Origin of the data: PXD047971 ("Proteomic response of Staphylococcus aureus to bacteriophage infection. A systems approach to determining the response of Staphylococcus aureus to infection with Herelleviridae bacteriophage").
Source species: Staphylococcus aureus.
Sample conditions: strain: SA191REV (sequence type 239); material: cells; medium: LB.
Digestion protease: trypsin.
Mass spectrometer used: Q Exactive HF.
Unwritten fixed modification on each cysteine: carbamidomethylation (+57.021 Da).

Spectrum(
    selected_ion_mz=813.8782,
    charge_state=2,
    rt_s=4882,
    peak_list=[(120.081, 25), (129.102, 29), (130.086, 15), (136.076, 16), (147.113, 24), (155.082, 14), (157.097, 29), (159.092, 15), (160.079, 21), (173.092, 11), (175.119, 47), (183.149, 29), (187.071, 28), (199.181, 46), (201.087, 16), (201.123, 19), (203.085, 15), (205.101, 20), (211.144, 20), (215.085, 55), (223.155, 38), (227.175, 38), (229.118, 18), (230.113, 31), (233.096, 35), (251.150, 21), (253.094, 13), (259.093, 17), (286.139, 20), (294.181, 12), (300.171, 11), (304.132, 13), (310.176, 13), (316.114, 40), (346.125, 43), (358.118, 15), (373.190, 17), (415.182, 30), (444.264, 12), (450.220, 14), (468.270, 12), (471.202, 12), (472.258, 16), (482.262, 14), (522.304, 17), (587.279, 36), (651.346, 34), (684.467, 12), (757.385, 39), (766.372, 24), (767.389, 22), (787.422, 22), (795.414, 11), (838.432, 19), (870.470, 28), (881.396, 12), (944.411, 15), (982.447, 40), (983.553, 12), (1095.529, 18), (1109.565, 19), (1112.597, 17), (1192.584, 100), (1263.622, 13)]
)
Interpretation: MTMAPLTDDEAYIR (confidence 99%)
PTMs: none; Chemical formula: C69H111N17O24S2; Theoretical neutral mass: 1625.7429 Da; Bonds covered: 10 of 13; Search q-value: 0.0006; Cleavage: one end was not made by the enzyme; Stretches of unproven order: M1-T2, A11-I13
Identified fragments: 136.076 immonium Y, 175.119 y1, 205.101 a2, 215.085 b2-H2O, 233.096 b2, 304.132 internal-TMA, 316.114 internal-DEA, 346.125 b3-H2O, 522.304 y4, 651.346 y5, 766.372 y6, 881.396 y7, 982.447 y8, 1095.529 y9, 1192.584 y10, 1263.622 y11